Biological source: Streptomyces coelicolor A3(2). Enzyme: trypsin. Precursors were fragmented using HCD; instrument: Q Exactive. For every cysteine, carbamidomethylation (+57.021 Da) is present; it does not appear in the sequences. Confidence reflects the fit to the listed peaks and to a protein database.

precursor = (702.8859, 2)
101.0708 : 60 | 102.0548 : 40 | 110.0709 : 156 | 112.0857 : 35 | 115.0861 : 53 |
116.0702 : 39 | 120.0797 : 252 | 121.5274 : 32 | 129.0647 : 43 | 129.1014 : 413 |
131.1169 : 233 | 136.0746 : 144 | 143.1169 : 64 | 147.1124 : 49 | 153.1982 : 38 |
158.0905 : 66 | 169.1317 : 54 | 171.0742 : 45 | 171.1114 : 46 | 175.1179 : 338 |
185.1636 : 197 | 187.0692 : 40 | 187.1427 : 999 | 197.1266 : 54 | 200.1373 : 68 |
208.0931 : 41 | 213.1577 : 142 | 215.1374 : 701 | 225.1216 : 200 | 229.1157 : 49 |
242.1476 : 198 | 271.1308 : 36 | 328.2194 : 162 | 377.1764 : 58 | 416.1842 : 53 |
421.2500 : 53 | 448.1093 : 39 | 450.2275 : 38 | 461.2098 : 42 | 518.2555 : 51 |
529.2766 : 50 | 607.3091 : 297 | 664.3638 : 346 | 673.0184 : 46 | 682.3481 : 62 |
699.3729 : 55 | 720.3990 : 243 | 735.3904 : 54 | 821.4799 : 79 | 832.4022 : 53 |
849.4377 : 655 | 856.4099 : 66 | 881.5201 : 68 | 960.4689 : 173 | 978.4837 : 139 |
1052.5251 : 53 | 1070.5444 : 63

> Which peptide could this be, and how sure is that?
TILVENAPSGYLK (prob. 99%)

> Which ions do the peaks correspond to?
imm. E 102.0548
y1-H2O 129.1014
imm. Y 136.0746
y1 147.1124
int(LV-CO) 185.1636
a2 187.1427
b2-H2O 197.1266
int(LV) 213.1577
b2 215.1374
int(VE) 229.1157
b3 328.2194
int(PSGYL) 518.2555
y6 664.3638
y7 735.3904
y8-NH3 832.4022
y8 849.4377
y9-H2O 960.4689
y9 978.4837

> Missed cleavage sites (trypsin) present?
Zero missed sites.

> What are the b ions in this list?
b2 and b3.

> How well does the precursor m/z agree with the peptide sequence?
-6.2 ppm, based on a calculated m/z of 702.8903.

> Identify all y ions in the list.
y1, y6, y7, y8 and y9.